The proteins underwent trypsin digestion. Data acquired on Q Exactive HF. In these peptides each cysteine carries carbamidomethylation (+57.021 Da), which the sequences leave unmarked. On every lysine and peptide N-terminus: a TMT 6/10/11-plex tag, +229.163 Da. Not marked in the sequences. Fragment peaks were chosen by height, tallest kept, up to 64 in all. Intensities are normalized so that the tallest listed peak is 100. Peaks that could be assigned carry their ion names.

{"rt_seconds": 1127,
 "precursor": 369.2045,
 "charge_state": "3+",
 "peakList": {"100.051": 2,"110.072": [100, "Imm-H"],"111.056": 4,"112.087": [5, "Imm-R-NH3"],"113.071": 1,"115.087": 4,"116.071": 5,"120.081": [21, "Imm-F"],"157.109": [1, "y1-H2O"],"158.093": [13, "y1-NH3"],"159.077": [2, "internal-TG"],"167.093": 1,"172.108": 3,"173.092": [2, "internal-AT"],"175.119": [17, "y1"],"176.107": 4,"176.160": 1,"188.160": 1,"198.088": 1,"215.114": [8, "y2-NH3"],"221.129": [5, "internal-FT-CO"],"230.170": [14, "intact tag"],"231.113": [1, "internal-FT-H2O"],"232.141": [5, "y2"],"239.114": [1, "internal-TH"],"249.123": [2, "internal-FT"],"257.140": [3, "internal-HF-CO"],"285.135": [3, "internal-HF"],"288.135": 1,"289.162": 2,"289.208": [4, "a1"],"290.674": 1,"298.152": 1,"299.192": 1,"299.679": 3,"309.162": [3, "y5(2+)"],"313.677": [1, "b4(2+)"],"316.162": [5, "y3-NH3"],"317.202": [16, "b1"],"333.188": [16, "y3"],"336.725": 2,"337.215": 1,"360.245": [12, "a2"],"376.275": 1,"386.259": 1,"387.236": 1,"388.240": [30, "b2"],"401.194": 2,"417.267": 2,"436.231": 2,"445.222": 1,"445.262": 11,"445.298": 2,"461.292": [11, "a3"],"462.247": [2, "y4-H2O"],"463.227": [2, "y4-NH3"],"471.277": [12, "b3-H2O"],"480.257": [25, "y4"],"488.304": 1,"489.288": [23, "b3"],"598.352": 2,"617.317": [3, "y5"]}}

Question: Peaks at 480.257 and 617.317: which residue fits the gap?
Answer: The peaks are 137.060 apart, matching histidine (H) with residue mass 137.059.

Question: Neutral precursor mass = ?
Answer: 1104.592 Da, which is the difference m/z − 1.00728 multiplied by 3.

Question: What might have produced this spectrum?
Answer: SATHFTGR, probability 0.99

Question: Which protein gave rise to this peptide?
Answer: NAD(P)H-hydrate epimerase (Naxe, Q8K4Z3), residues 241 to 248.